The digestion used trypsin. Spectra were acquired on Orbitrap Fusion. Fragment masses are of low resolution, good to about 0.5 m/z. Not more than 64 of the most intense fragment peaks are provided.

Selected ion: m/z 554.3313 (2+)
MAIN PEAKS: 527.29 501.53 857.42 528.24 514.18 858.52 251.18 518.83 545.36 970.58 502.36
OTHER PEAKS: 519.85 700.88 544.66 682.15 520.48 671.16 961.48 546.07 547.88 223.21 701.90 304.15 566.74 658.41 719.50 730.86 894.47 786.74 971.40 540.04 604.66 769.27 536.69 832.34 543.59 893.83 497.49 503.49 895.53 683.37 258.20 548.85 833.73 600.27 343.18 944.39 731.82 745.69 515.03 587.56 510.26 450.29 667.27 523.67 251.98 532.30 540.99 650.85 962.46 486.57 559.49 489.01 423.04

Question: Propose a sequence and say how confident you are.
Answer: HLAQVGLLEK
How sure: 99%

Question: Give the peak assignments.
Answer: 223.21: a2 | 251.18: b2 | 258.20: y2-H2O | 304.15: b3-H2O | 450.29: b4 | 502.36: y4 | 503.49: y4 iso1 | 532.30: b5-NH3 | 545.36: p-H2O²⁺ | 546.07: p-NH3²⁺ | 559.49: y5 | 658.41: y6 | 719.50: b7 | 857.42: y8 | 858.52: y8 iso1 | 961.48: b9 | 962.46: b9 iso1 | 970.58: y9 | 971.40: y9 iso1

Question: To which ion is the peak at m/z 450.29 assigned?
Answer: The annotation at m/z 450.29 is b4, which stands for the first 4 residues (HLAQ), charge 1+.

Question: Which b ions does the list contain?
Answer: b2, b4, b7 and b9.

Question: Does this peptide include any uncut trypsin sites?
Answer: None were missed.

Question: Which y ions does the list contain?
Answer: y4, y5, y6, y8 and y9.